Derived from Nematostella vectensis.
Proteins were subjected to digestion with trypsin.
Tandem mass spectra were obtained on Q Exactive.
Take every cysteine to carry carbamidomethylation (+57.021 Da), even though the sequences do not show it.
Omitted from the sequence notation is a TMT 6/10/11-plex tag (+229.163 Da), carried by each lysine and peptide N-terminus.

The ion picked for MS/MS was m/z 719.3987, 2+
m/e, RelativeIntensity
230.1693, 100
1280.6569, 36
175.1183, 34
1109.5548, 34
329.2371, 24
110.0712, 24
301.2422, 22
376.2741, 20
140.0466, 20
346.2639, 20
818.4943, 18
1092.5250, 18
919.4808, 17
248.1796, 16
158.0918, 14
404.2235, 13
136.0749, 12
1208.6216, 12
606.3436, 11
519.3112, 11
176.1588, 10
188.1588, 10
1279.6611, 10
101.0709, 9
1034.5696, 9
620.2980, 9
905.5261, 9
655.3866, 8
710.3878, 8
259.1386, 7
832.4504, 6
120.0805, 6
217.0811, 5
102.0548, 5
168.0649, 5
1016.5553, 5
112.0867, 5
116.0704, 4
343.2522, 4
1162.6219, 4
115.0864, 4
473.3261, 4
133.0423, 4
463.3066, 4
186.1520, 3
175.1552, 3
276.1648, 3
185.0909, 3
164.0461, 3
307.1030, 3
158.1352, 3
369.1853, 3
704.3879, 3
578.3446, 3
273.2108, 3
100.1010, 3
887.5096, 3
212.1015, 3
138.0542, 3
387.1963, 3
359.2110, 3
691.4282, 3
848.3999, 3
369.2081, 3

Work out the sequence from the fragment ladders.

Precursor m/z 719.3987, charge 2+, neutral mass 1436.783 Da.

Reading from the C-terminal end, the y series starts at water plus a proton (19.018):
y1 175.1183: +156.1005 = R
y2 276.1648: +101.0465 = T
y3 404.2235: +128.0587 = Q
y5 620.2980: +216.0745 = a gap that fits D + T, or E + S (order open)
y7 832.4504: +212.1524 = a gap that fits L/I + V (order open)
y8 919.4808: +87.0304 = S
y9 1109.5548: +190.0740 = W(+3.99)
MH+ - last y ion: 328.24 = V with the terminal +229.16

b series, reading in from the N-terminus, initial value a proton (1.007):
b1 329.2371: +328.2298 = V with the terminal +229.16
b2 519.3112: +190.0741 = W(+3.99)
b3 606.3436: +87.0324 = S
b5 818.4943: +212.1507 = a gap that fits L/I + V (order open)
b6 905.5261: +87.0318 = S
b7 1034.5696: +129.0435 = E
b8 1162.6219: +128.0523 = Q
What is left from the last b ion to MH+ less water: 257.16 = a gap that fits R + T (order open)

The steps fix VW[+3.9949]S(212.1507 Da)SEQTR, where a mass stands for residues that they leave open.

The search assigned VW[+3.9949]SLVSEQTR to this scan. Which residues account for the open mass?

LV weighs 212.152, for the gap of 212.1507.
Calculated mass 1436.783 Da; observed 1436.783 Da.

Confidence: 0.90
Marked peaks:
y1+ 175.1183
y2+ 276.1648
y3+ 404.2235
y5+ 620.2980
y7+ 832.4504
y8+ 919.4808
y9+ 1109.5548
b1+ 329.2371
b2+ 519.3112
b3+ 606.3436
b5+ 818.4943
b6+ 905.5261
b7+ 1034.5696
b8+ 1162.6219
y1-NH3+ 158.0918
y2-NH3+ 259.1386
y3-NH3+ 387.1963
y9-NH3+ 1092.5250
b6-H2O+ 887.5096
b7-H2O+ 1016.5553
a1+ 301.2422
a3+ 578.3446
p-H2O++ 710.3878
int SE 217.0811
imm. Q 101.0709
imm. E 102.0548
imm. R-NH3 112.0867
whole tag 230.1693